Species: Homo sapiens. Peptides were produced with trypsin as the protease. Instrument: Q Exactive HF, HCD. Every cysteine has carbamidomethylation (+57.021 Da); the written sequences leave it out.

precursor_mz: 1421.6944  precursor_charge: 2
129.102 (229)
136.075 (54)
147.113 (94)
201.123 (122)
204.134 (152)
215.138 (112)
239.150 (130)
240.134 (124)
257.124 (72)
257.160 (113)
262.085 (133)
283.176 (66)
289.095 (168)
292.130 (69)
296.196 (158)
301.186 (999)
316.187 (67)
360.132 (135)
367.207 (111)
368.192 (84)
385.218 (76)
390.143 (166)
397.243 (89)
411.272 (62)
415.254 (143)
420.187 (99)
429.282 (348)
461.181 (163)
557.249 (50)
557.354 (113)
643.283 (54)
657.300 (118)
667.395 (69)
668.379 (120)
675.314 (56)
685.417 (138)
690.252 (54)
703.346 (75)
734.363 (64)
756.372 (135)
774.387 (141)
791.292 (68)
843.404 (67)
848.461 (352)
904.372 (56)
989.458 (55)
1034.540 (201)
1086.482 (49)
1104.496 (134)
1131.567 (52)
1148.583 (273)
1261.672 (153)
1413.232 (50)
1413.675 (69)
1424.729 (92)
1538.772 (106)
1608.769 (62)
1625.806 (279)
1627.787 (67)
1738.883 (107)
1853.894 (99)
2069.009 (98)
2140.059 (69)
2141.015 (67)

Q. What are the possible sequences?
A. VTITCQASQDISNYLNWYQQKPGK
Chance of being right: 99%

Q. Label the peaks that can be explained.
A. y1-H2O at 129.102, immonium Y at 136.075, y1 at 147.113, b2 at 201.123, y2 at 204.134, TI internal at 215.138, QQ internal at 257.124, QK internal at 257.160, TC internal at 262.085, y3-H2O at 283.176, CQ internal at 289.095, YQ internal at 292.130, b3-H2O at 296.196, y3 at 301.186, TIT internal at 316.187, CQA internal at 360.132, QQK internal at 385.218, TCQ internal at 390.143, b4-H2O at 397.243, y4-H2O at 411.272, b4 at 415.254, YQQ internal at 420.187, y4 at 429.282, TCQA internal at 461.181, b6 at 703.346, b7-H2O at 756.372, b7 at 774.387, b8-H2O at 843.404, y7 at 848.461, y8 at 1034.540, b10-H2O at 1086.482, b10 at 1104.496, y9-NH3 at 1131.567, y9 at 1148.583, y10 at 1261.672, y11 at 1424.729, y12 at 1538.772, y13-NH3 at 1608.769, y13 at 1625.806, y14 at 1738.883, y17 at 2069.009, y18 at 2140.059

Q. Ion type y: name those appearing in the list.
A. y1, y2, y3, y4, y7, y8, y9, y10, y11, y12, y13, y14, y17 and y18.

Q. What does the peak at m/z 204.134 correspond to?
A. Ion y2 is the peak at m/z 204.134: the last 2 residues (GK), charge 1+.

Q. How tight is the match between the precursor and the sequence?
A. Theoretical m/z 1421.6951; mass error -0.5 ppm.